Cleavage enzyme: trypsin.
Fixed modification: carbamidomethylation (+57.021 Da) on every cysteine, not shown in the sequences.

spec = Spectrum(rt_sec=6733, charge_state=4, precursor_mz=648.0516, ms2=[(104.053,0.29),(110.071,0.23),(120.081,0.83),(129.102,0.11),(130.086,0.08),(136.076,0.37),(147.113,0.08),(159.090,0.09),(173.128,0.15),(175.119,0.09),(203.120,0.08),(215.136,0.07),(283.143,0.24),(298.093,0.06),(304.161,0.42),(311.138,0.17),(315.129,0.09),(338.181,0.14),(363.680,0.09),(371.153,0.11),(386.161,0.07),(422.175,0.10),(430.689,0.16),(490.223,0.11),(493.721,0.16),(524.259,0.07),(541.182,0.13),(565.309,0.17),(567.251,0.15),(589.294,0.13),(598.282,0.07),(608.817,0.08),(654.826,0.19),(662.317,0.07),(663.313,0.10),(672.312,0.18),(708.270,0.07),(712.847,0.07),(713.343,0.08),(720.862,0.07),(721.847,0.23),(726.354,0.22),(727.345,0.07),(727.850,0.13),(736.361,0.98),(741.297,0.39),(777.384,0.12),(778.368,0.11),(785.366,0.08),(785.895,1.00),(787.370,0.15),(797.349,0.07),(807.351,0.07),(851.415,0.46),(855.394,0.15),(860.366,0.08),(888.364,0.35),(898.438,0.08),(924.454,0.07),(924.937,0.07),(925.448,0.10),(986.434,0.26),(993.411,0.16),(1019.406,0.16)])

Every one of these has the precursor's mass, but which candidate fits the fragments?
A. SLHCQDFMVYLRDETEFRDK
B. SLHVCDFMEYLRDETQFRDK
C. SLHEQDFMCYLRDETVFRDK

Result: A, SLHCQDFMVYLRDETEFRDK.

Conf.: very high
What each peak is:
104.053  Imm-M
110.071  Imm-H
120.081  Imm-F
129.102  y1-H2O+
130.086  y1-NH3+
136.076  Imm-Y
147.113  y1+
173.128  a2+
338.181  b3+
371.153  b6++
524.259  y12+++
541.182  int HCQD
565.309  y4+
598.282  y9++
654.826  y10++
727.345  y11-H2O++
727.850  y11-NH3++
736.361  y11++
741.297  b6+
777.384  y6-H2O+
778.368  y6-NH3+
785.895  y12++
851.415  y13++
860.366  a7+
888.364  b7+
924.937  y14++
1019.406  b8+